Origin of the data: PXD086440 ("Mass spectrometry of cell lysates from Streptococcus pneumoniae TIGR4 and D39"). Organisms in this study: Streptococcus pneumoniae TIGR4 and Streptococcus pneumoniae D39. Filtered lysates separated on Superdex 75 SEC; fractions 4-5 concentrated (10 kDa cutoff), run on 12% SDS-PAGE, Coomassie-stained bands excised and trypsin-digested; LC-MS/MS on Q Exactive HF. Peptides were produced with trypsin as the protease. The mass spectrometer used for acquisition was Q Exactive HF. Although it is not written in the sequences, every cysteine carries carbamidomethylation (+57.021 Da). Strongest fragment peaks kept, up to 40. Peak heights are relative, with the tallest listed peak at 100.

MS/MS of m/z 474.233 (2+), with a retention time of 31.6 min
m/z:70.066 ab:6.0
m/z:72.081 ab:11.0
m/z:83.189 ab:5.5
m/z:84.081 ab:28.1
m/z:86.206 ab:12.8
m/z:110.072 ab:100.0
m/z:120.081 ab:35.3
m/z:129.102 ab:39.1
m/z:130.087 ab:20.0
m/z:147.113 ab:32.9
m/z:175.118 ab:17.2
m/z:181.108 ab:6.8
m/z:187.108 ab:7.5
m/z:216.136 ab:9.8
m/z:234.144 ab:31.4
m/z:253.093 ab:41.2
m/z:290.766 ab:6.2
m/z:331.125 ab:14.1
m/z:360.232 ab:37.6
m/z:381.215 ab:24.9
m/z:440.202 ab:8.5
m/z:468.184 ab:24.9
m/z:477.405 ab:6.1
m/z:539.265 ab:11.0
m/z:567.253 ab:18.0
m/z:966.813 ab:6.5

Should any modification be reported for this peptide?
The answer is no.

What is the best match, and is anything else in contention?
1. HDSGAVFSK: 0.99

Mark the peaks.
72.081 imm. V | 84.081 imm. K-NH3 | 110.072 imm. H | 120.081 imm. F | 129.102 y1-H2O | 130.087 y1-NH3 | 147.113 y1 | 216.136 y2-H2O | 234.144 y2 | 253.093 b2 | 331.125 DSGA internal | 381.215 y3 | 468.184 b5 | 567.253 b6